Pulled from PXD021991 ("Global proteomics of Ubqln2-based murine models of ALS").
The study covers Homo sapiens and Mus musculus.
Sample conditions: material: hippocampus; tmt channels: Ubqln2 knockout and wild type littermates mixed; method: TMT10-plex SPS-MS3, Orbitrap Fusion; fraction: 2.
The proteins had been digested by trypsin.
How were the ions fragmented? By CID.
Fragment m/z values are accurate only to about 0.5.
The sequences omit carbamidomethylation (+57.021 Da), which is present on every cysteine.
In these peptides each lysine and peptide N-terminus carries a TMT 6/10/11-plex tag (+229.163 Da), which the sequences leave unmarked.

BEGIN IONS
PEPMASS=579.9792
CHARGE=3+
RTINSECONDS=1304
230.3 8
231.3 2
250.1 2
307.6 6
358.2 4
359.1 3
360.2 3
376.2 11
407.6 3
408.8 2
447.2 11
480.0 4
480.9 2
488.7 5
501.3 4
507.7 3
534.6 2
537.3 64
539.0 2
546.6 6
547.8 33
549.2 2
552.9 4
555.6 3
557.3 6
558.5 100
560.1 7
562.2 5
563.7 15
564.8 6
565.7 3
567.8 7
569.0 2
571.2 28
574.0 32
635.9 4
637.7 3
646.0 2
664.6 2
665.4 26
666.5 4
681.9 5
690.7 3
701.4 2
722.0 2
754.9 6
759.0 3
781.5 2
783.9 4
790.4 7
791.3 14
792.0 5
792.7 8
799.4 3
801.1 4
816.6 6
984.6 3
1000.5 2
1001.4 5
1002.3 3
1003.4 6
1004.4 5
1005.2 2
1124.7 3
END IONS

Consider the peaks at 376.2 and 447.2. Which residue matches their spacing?
With a residue mass of 71.0, alanine (A) matches the gap of 71.0.

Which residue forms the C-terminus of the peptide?
Lysine, symbol K.

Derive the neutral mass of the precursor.
1736.916 Da, from (m/z − 1.00728) × 3.

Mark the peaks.
376.2 y(1) +K, 447.2 y(2) +A, 665.4 y(4) +SM, 537.3 b(7)(2+), 681.9 b(10)(2+) +SMA, 574.0 parent-18(3+), 666.5 y(4) iso1

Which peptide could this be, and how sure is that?
1) LRDTENDSMAK | 99%

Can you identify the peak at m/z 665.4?
You are looking at y(4) at m/z 665.4, which corresponds to the last 4 residues (SMAK), charge 1+.